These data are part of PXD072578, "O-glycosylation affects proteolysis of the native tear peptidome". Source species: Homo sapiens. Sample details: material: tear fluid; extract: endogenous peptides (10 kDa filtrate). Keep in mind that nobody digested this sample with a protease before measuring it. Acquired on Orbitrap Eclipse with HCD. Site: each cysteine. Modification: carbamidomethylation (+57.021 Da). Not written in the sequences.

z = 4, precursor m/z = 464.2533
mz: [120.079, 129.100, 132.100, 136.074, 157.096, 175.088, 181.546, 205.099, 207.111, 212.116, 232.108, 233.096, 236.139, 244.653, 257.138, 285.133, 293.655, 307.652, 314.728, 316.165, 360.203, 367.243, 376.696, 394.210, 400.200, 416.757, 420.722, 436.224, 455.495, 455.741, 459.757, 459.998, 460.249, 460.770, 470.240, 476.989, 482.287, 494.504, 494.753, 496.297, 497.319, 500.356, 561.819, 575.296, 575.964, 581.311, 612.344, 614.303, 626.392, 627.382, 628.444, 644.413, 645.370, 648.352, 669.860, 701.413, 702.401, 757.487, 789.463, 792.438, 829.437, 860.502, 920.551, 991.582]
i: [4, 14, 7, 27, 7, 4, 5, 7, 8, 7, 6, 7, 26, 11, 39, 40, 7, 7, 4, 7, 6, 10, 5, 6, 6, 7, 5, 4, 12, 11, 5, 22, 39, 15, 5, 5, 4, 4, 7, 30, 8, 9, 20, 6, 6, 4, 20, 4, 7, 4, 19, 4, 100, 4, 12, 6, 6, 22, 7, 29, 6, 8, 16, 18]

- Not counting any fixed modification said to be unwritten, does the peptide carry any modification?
  No modifications to list.

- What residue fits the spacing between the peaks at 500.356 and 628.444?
  The match is lysine (K): gap 128.088, residue mass 128.095.

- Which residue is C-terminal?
  Leucine or isoleucine, L/I.

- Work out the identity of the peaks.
  132.100 = y1, 500.356 = y4, 628.444 = y5, 314.728 = y5(2+), 757.487 = y6, 920.551 = y7, 460.770 = y7(2+), 991.582 = y8, 496.297 = y8(2+), 561.819 = y9(2+), 612.344 = y10(2+), 669.860 = y11(2+), 575.964 = y14(3+), 129.100 = b2(2+), 316.165 = b5(2+), 400.200 = b3-NH3, 614.303 = b5-NH3, 307.652 = b5-NH3(2+), 459.757 = precursor-H2O(4+), 459.998 = precursor-NH3(4+), 136.074 = immonium Y, 460.249 = precursor-NH3(4+) iso1

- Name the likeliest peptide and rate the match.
  KKCVDTMAYEKRVLI
Estimated probability: 0.99
Could also be: nothing close

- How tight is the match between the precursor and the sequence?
  Error -3.3 ppm vs. calculated m/z 464.2549.